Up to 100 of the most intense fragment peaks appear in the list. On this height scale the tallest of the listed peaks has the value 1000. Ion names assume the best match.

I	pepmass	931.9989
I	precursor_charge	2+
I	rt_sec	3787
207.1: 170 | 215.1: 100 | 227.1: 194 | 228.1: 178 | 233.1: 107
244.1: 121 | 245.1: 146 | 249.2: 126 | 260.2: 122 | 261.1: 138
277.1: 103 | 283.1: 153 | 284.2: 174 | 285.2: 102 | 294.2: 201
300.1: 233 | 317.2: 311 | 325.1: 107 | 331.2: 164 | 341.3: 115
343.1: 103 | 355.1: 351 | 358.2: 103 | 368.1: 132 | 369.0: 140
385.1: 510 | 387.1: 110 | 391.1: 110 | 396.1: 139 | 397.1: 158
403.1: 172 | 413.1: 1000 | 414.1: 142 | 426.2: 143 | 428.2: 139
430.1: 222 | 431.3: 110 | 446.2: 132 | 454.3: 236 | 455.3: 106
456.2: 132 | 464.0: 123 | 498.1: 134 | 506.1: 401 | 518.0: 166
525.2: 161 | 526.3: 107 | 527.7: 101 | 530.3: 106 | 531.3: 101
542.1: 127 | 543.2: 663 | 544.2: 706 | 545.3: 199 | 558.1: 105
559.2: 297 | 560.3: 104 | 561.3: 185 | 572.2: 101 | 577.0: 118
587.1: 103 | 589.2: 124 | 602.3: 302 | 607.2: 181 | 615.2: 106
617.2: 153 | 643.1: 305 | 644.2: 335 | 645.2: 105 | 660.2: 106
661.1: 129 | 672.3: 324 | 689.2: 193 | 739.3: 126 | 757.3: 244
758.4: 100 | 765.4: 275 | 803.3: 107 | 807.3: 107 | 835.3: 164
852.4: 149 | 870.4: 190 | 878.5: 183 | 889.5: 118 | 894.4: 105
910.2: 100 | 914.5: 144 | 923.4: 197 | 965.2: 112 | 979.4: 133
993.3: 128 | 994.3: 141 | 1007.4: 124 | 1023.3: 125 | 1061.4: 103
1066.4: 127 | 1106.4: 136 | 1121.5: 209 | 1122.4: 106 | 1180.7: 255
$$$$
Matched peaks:
260.2 → y(2) +IK
317.2 → y(3) +G
446.2 → y(4) +E
543.2 → y(5) +P
644.2 → y(6) +T
757.3 → y(7) +L
870.4 → y(8) +L
1007.4 → y(9) +H
1121.5 → y(10) +N
413.1 → b(4)
544.2 → b(5) +M
643.1 → b(6) +V
993.3 → b(9) +VNH
1106.4 → b(10) +L
283.1 → b(3)-NH3
396.1 → b(4)-NH3
215.1 → a(2)
385.1 → a(4)
615.2 → a(6)
300.1 → b(3) or y(3)-NH3
414.1 → b(4) iso1
545.3 → b(5) iso1
645.2 → y(6) iso1
758.4 → y(7) iso1
1122.4 → y(10) iso1
Best candidate: (-17.03)-QMGLMVVNHLLTPEGIK
Confidence in the match: almost certain, 99%
PTMs: cyclisation to pyroglutamate on the N-terminus
Molecular formula: C83H139N21O23S2
Calculated mass: 1861.9794 Da
Precursor error: +2.1 ppm
Backbone bonds with an ion: 12 of 16
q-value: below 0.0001
Protein match: UPF0754 membrane protein YheB (yheB, O07543)
Organism: Bacillus subtilis
Measured neutral mass: 1861.983 Da
Order not shown by the fragments: Q1-L4, I16-K17

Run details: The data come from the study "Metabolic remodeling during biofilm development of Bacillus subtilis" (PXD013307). Biological source: Bacillus subtilis subsp. subtilis NCIB 3610 = ATCC 6051 = DSM 10. Sample conditions: strain: NCIB 3610; material: pellicle biofilm cells; time: 32 h. The enzyme used for digestion was trypsin. Peptide fragmentation: HCD. MS2 resolution: low (0.5 m/z tolerance).